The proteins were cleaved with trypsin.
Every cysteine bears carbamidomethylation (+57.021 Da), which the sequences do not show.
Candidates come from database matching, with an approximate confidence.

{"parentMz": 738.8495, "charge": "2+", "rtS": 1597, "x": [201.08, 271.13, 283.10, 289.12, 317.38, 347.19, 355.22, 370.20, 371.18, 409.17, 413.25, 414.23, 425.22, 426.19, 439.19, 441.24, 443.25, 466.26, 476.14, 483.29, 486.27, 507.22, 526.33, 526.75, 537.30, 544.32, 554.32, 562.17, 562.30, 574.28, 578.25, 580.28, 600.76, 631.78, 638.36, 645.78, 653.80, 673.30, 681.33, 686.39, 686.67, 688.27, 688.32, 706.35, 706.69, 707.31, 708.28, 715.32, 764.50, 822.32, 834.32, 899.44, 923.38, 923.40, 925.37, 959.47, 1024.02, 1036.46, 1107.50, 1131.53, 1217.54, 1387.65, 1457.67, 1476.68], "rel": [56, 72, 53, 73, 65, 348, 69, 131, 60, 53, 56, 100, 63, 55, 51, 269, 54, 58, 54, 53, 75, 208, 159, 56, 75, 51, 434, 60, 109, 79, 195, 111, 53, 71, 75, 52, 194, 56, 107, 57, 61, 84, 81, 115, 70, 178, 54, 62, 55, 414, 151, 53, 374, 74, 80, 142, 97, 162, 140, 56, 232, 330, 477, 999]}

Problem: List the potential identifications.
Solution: AVAQAITDEACKEA (0.99)

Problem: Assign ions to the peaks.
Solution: 347.19 -> y3+, 414.23 -> internal-QAIT, 441.24 -> b5+, 507.22 -> y4+, 526.33 -> a6+, 537.30 -> b6-NH3+, 554.32 -> b6+, 638.36 -> b7-NH3+, 653.80 -> y12++, 707.31 -> y6+, 822.32 -> y7+, 899.44 -> b9+, 923.38 -> y8+, 1036.46 -> y9+, 1107.50 -> y10+, 1217.54 -> y11-H2O+, 1387.65 -> b13+

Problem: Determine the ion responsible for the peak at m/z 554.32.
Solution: m/z 554.32, ion b6+, the first 6 residues (AVAQAI), charge 1+.

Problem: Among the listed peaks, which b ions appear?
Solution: b5, b6, b9 and b13.

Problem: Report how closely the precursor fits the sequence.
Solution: With a calculated m/z of 738.8536, the error comes to -5.5 ppm.